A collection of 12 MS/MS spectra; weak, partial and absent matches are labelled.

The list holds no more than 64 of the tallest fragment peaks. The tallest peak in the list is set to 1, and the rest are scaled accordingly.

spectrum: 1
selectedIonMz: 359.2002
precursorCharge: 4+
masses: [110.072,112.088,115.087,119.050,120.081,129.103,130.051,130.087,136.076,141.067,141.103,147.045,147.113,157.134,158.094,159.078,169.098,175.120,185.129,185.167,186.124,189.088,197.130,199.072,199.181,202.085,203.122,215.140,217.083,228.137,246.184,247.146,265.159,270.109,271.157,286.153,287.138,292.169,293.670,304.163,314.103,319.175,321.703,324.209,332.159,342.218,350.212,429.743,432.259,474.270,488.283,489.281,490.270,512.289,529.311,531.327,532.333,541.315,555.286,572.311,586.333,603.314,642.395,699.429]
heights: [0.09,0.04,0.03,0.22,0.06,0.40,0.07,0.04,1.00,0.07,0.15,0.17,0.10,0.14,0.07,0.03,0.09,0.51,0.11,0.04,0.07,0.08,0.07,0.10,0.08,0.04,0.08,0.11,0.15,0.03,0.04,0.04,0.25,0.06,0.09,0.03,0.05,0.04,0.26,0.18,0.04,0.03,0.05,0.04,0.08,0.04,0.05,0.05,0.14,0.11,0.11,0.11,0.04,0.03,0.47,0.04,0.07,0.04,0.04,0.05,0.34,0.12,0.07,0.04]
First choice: YK[+57.0215]LNSELPKER 40% / [+57.0215]-YKLNSELPKER 25% / none of these 35%
These differ only in where the modification sits.
Neutral mass: 1432.772 Da
Assignments under the best match: 112.088 = immonium R-NH3, 136.076 = immonium Y, 158.094 = y1-NH3, 175.120 = y1, 189.088 = internal SE-CO, 199.072 = internal SE-H2O, 202.085 = internal NS, 217.083 = internal SE, 228.137 = internal LN, 265.159 = y4++, 286.153 = y2-H2O, 287.138 = y2-NH3, 304.163 = y2, 321.703 = y5++, 332.159 = b2-NH3, 429.743 = y7++, 432.259 = y3, 512.289 = y4-NH3, 529.311 = y4, 642.395 = y5

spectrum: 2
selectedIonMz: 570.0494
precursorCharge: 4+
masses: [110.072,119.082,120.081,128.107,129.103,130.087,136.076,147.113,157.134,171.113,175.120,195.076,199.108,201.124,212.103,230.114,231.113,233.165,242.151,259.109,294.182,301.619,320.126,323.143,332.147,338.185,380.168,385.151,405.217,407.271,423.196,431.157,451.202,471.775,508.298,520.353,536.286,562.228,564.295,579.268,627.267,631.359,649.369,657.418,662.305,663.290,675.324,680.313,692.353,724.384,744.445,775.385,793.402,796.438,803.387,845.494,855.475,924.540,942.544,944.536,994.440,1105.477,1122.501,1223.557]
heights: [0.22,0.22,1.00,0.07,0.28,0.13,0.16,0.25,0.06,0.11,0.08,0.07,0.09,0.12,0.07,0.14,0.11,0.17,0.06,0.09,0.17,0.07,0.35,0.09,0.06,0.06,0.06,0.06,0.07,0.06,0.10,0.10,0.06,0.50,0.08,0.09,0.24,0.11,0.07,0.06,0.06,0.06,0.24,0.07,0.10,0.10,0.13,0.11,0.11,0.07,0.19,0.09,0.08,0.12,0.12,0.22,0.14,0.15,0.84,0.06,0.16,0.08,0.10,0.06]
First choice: unassigned
Neutral mass: 2276.168 Da

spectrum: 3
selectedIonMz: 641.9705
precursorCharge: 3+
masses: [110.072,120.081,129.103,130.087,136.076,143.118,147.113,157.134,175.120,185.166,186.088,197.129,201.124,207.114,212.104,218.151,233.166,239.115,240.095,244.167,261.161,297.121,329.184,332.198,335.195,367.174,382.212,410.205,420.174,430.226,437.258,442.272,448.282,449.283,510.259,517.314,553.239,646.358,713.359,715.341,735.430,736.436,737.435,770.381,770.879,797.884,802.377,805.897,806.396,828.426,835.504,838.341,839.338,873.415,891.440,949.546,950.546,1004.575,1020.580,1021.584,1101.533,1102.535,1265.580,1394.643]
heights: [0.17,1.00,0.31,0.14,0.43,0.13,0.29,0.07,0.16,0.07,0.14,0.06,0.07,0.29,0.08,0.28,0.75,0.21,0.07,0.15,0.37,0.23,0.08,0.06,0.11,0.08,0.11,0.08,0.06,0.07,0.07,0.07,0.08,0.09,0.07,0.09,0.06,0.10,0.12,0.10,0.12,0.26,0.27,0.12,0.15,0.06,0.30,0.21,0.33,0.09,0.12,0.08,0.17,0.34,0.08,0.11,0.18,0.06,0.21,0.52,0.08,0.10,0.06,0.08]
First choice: LAESHVESASNMEQLTR with a sodium ion in place of a proton (+21.982 Da) (unlocalised) 40% / none of these 60%
Neutral mass: 1922.890 Da
Assignments: 110.072 = immonium H, 157.134 = a2, 175.120 = y1, 517.314 = y4, 646.358 = y5, 873.415 = y7-H2O, 891.440 = y7, 1265.580 = y11

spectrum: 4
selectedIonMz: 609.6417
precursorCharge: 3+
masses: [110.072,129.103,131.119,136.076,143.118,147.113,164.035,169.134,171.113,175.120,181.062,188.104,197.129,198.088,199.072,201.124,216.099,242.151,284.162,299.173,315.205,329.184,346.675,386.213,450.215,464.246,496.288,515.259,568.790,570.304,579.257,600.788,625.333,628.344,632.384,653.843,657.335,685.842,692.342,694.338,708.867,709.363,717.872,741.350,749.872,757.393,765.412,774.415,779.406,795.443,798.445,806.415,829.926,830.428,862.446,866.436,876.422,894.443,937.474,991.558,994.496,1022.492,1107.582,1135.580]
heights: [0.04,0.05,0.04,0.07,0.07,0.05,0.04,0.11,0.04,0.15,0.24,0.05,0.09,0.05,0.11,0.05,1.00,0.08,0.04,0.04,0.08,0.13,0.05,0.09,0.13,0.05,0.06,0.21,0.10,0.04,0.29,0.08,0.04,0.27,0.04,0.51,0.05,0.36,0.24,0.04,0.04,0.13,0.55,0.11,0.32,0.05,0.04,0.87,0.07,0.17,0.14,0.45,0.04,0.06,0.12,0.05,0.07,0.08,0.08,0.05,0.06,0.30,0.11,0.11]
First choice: unidentified
Neutral mass: 1825.903 Da

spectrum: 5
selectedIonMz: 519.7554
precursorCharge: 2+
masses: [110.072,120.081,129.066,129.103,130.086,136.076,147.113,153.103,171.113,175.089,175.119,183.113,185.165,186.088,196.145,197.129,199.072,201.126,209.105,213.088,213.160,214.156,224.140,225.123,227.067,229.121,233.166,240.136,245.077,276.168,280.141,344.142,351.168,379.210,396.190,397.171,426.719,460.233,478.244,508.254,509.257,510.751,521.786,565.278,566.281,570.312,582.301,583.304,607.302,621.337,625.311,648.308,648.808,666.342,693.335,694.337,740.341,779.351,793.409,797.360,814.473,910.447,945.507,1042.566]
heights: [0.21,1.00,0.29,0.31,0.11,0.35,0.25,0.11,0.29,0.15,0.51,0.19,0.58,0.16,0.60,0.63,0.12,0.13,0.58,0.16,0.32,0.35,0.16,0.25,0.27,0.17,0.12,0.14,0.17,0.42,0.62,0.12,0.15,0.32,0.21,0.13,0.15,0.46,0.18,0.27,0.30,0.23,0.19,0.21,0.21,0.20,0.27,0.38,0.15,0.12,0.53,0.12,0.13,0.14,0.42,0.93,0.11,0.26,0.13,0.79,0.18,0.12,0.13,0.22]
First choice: QLGDFW[+15.9949]TR 90%
Modified residues: oxidation on W6
Intensity explained: 32%
From protein: Laminin subunit beta-3 (LAMB3, Q13751)
Neutral mass: 1037.496 Da
Assignments: 120.081 = immonium F, 175.119 = y1, 214.156 = a2, 224.140 = b2-H2O, 225.123 = b2-NH3, 276.168 = y2, 396.190 = b4-H2O, 397.171 = b4-NH3, 460.233 = y3-H2O, 478.244 = y3, 510.751 = precursor-H2O++, 607.302 = y4-H2O, 625.311 = y4, 740.341 = y5, 779.351 = y6-H2O, 797.360 = y6, 910.447 = y7

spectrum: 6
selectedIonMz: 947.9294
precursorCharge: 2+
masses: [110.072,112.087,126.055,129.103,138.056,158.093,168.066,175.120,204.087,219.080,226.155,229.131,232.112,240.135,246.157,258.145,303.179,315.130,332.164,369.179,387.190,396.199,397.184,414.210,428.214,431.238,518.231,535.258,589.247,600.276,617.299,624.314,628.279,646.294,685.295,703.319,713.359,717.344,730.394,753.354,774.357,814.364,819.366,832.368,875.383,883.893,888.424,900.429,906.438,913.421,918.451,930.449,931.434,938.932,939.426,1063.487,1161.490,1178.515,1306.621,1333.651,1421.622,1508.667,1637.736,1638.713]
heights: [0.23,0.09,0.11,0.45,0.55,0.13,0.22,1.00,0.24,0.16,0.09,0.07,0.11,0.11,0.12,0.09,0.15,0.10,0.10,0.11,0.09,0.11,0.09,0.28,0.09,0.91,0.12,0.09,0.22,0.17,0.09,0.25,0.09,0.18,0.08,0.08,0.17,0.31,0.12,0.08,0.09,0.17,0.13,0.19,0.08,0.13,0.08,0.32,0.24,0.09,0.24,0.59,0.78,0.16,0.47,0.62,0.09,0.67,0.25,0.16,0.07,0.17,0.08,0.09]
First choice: KEESDKN[+0.9840]YFEGTGYAR 99%
Modified residues: deamidation on N7
Intensity explained: 45%
From protein: Laminin subunit alpha-3 (LAMA3, Q16787)
Neutral mass: 1893.844 Da
Assignments: 112.087 = immonium R-NH3, 158.093 = y1-NH3, 175.120 = y1, 229.131 = y2-NH3, 240.135 = b2-H2O, 246.157 = y2, 258.145 = b2, 369.179 = b3-H2O, 387.190 = b3, 589.247 = b5, 624.314 = y6, 717.344 = b6, 753.354 = y7, 814.364 = b7-H2O, 819.366 = y14++, 832.368 = b7, 883.893 = y15++, 900.429 = y8, 938.932 = precursor-H2O++, 939.426 = precursor-NH3++, 1063.487 = y9, 1161.490 = y10-NH3, 1178.515 = y10, 1306.621 = y11, 1421.622 = y12, 1508.667 = y13, 1637.736 = y14

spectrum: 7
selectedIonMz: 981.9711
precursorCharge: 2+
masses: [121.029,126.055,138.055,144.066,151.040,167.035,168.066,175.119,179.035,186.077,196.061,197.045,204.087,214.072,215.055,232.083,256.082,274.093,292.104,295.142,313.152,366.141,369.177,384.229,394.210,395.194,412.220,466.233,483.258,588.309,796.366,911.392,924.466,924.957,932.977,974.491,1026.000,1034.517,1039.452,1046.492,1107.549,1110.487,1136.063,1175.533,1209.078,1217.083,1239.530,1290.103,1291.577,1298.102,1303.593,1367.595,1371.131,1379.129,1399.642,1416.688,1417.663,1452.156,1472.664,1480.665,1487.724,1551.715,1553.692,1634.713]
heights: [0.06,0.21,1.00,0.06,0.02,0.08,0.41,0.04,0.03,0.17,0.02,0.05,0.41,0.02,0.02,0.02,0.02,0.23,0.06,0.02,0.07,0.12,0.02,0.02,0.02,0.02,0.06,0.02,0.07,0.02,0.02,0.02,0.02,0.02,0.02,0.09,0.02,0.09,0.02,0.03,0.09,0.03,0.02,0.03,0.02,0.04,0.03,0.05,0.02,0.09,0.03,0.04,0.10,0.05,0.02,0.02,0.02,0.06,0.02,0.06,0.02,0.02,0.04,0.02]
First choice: [+26.0157]-QGTVALQEAQDTM[+15.9949]QGTSR 40% / none of these 60%
Neutral mass: 1961.928 Da
Assignments: 175.119 = y1, 295.142 = b3-H2O, 313.152 = b3, 394.210 = b4-H2O, 395.194 = b4-NH3, 412.220 = b4, 466.233 = b5-NH3, 483.258 = b5, 796.366 = y7, 911.392 = y8, 1039.452 = y9, 1046.492 = y10-CH4SO, 1110.487 = y10, 1175.533 = y11-CH4SO, 1239.530 = y11, 1303.593 = y12-CH4SO, 1367.595 = y12, 1480.665 = y13, 1551.715 = y14

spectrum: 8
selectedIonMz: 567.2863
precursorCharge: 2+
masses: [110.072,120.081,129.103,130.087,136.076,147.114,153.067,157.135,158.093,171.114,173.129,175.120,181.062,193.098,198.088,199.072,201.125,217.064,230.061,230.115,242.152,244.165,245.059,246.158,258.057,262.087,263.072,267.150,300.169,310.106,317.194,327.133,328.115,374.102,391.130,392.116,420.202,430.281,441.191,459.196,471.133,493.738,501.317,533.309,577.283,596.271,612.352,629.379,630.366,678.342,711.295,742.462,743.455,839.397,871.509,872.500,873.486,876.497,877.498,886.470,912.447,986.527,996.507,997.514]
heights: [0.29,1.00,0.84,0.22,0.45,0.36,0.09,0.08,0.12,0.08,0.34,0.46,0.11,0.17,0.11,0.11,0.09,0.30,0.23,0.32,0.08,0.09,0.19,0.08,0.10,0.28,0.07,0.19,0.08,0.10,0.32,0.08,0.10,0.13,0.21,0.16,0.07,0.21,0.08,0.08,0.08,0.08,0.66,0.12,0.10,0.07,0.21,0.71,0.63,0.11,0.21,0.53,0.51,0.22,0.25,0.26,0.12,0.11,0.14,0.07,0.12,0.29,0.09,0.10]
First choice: M[+15.9949]N[+0.9840]EIQAIAAR 95%
Modified residues: oxidation on M1 and deamidation on N2
Intensity explained: 33%
From protein: Laminin subunit beta-3 (LAMB3, Q13751)
Neutral mass: 1132.558 Da
Assignments: 158.093 = y1-NH3, 175.120 = y1, 199.072 = b2-CH4SO, 245.059 = b2-H2O, 246.158 = y2, 263.072 = b2, 300.169 = y3-NH3, 317.194 = y3, 328.115 = b3-CH4SO, 374.102 = b3-H2O, 392.116 = b3, 430.281 = y4, 501.317 = y5, 612.352 = y6-NH3, 629.379 = y6, 742.462 = y7, 871.509 = y8, 986.527 = y9

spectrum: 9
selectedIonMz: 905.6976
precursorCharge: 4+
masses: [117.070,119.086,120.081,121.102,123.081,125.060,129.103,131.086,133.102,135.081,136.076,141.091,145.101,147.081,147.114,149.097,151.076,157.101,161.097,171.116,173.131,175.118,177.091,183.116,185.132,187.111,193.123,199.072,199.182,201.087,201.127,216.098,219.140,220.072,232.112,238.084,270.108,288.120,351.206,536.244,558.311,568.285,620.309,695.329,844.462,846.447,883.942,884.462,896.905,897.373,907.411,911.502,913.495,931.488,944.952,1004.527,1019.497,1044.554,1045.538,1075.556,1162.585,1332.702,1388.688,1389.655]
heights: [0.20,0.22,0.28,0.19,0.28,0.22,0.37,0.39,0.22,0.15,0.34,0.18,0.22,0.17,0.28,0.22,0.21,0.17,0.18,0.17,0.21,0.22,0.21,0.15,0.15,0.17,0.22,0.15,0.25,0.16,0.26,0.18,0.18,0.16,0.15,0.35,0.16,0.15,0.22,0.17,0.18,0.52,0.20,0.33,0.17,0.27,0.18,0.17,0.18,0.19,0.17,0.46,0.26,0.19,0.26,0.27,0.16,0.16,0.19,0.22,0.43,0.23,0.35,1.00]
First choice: LITQM[+15.9949]QLSLAESEASLGNTNIPASDHYVGPN[+0.9840]GFK 55% / none of these 45%
Neutral mass: 3618.761 Da
Assignments: 120.081 = immonium F, 129.103 = y1-H2O, 136.076 = immonium Y, 147.114 = y1, 199.182 = a2, 270.108 = internal GPN[+0.9840], 288.120 = internal AES, 351.206 = y3, 620.309 = y6, 695.329 = y13++, 844.462 = b7, 913.495 = b8-H2O, 944.952 = y18++, 1019.497 = y9, 1389.655 = y13

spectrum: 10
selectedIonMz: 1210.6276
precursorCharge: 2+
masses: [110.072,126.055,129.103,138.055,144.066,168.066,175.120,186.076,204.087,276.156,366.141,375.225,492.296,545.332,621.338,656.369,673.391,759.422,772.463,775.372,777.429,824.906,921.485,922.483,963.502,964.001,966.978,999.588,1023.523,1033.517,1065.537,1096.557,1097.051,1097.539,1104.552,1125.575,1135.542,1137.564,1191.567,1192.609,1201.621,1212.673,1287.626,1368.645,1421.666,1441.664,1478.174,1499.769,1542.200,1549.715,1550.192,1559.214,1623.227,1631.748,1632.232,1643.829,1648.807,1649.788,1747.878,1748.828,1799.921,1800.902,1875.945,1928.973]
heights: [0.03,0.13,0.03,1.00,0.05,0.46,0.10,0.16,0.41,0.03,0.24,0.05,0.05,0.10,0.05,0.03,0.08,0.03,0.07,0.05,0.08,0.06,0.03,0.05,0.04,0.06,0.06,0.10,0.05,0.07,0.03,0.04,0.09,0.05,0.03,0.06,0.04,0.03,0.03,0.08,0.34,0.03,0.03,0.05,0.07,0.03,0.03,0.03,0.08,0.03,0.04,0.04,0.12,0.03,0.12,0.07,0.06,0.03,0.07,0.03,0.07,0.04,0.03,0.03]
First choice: [+42.0106]-KALHEGVGSGSGSPDGAVVQGLVEK 65% / K[+42.0106]ALHEGVGSGSGSPDGAVVQGLVEK 5% / none of these 30%
These differ only in where the modification sits.
Neutral mass: 2419.241 Da
Assignments under the best match: 110.072 = immonium H, 129.103 = y1-H2O, 276.156 = y2, 375.225 = y3, 492.296 = b4, 545.332 = y5, 621.338 = b5, 656.369 = y6-NH3, 673.391 = y6, 759.422 = b7-H2O, 772.463 = y7, 775.372 = b17++, 777.429 = b7, 824.906 = b18++, 921.485 = b9, 966.978 = b21++, 999.588 = y10, 1023.523 = b22++, 1033.517 = y22++, 1065.537 = b11, 1104.552 = b12-H2O, 1125.575 = y24++, 1137.564 = b24++, 1191.567 = b13-H2O, 1201.621 = precursor-H2O++, 1421.666 = b15, 1499.769 = y16, 1549.715 = b17, 1643.829 = y18, 1648.807 = b18, 1747.878 = b19, 1799.921 = y20, 1875.945 = b20, 1928.973 = y21

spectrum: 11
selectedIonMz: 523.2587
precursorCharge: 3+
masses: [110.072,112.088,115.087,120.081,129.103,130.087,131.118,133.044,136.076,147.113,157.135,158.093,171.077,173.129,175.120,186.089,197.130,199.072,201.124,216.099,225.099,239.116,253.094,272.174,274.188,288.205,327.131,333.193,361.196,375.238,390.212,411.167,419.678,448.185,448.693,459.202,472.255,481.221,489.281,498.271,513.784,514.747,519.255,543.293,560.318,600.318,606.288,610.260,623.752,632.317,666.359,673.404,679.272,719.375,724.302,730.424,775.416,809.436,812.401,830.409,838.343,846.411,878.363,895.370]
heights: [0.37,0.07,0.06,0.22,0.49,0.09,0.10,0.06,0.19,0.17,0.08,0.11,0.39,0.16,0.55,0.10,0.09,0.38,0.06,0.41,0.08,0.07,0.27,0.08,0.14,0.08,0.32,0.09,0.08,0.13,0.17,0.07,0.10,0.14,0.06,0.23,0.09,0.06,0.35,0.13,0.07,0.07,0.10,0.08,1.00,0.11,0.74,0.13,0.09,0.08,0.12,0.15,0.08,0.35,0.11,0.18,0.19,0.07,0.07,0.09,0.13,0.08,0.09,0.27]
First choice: TH[+57.0215]QGENNGLANSIR 30% / THQGE[+57.0215]NNGLANSIR 15% / [+57.0215]-THQGENNGLANSIR 15% / none of these 40%
These differ only in where the modification sits.
Neutral mass: 1566.754 Da
Assignments under the best match: 110.072 = immonium H, 112.088 = immonium R-NH3, 158.093 = y1-NH3, 175.120 = y1, 288.205 = y2, 375.238 = y3, 411.167 = b7-NH3++, 419.678 = b7++, 448.185 = b8++, 472.255 = y4-NH3, 481.221 = b4, 489.281 = y4, 543.293 = y5-NH3, 560.318 = y5, 610.260 = b5, 673.404 = y6, 724.302 = b6, 730.424 = y7, 838.343 = b7, 895.370 = b8

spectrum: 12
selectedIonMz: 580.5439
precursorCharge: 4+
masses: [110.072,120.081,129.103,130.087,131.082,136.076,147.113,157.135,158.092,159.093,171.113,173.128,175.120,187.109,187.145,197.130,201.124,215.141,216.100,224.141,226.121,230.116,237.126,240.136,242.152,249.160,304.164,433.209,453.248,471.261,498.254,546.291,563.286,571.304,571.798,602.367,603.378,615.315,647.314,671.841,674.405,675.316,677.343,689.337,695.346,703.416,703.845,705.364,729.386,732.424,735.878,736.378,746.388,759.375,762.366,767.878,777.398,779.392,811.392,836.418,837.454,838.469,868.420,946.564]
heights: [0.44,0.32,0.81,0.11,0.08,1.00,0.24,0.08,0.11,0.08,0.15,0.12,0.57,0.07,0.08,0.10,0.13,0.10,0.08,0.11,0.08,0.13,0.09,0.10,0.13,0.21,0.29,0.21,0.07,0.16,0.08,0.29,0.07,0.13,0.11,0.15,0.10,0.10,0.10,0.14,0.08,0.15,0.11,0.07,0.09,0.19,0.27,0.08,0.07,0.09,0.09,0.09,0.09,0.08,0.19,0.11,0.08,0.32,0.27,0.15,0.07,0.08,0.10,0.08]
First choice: [+42.0106]-AKTQINSQLRPMM[+15.9949]SELEER 60% / [+42.0106]-AKTQINSQLRPM[+15.9949]MSELEER 25% / none of these 15%
These differ only in where the modification sits.
From protein: Laminin subunit gamma-2 (LAMC2, Q13753)
Neutral mass: 2318.146 Da
Assignments under the best match: 158.092 = y1-NH3, 175.120 = y1, 224.141 = b2-H2O, 242.152 = b2, 304.164 = y2, 433.209 = y3, 453.248 = b4-H2O, 471.261 = b4, 546.291 = y4, 703.845 = y11++, 735.878 = y12-CH4SO++, 736.378 = y12-CH4SO++ M+1, 762.366 = y6, 767.878 = y12++, 779.392 = b13++, 811.392 = y13++, 836.418 = y14-CH4SO++, 868.420 = y14++

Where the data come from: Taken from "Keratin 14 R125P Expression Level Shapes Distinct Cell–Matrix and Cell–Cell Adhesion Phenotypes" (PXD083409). The specimen is from Homo sapiens. Experimental condition: material: integrin adhesion complexes from keratinocytes; time: 72 h culture; extract: DTBP-crosslinked integrin adhesion complex isolation, in-gel trypsin digestion. The proteins had been digested by trypsin. The peptides were measured on Q Exactive HF.